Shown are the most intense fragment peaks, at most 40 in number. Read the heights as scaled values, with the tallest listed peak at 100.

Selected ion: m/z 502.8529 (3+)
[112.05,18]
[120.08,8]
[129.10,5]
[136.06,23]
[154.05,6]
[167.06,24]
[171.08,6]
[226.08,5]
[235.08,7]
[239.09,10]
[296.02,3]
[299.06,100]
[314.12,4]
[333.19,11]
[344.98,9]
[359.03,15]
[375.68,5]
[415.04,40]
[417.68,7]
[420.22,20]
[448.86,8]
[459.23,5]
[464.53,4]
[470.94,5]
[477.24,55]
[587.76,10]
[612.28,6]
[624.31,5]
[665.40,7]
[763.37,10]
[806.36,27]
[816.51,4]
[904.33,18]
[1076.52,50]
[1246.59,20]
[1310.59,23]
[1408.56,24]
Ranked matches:
1. SM[+15.9949]S[+79.9663]RTGS[+79.9663]FGSTGR [leaning, 65%]
2. SM[+15.9949]SRT[+79.9663]GS[+79.9663]FGSTGR [doubtful, 15%]
3. SM[+15.9949]S[+79.9663]RT[+79.9663]GSFGSTGR [doubtful, 15%]
The peaks do not settle the modification site.
Precursor neutral mass: 1505.537 Da
Peak labels, taking the likeliest candidate:
[112.05,18] [unknown]
[120.08,8] [immonium F]
[129.10,5] [unknown]
[136.06,23] [unknown]
[154.05,6] [unknown]
[167.06,24] [unknown]
[171.08,6] [b2-CH4SO]
[226.08,5] [unknown]
[235.08,7] [b2]
[239.09,10] [unknown]
[296.02,3] [unknown]
[299.06,100] [unknown]
[314.12,4] [unknown]
[333.19,11] [y3]
[344.98,9] [unknown]
[359.03,15] [unknown]
[375.68,5] [y8-H3PO4^2+]
[415.04,40] [unknown]
[417.68,7] [unknown]
[420.22,20] [y4]
[448.86,8] [unknown]
[459.23,5] [y5-H2O]
[464.53,4] [unknown]
[470.94,5] [unknown]
[477.24,55] [y5]
[587.76,10] [y11-H3PO4^2+]
[612.28,6] [unknown]
[624.31,5] [y6]
[665.40,7] [unknown]
[763.37,10] [unknown]
[806.36,27] [unknown]
[816.51,4] [unknown]
[904.33,18] [unknown]
[1076.52,50] [unknown]
[1246.59,20] [unknown]
[1310.59,23] [unknown]
[1408.56,24] [unknown]

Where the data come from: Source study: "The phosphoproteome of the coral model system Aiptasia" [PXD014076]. Biological source: Exaiptasia diaphana. Sample details: material: whole anemones; extract: TiO2 phosphopeptide enrichment after high pH fractionation. Digestion enzyme: trypsin. These are deconvoluted peaks, so an ion of higher charge, the precursor included, can appear at its 1+ m/z.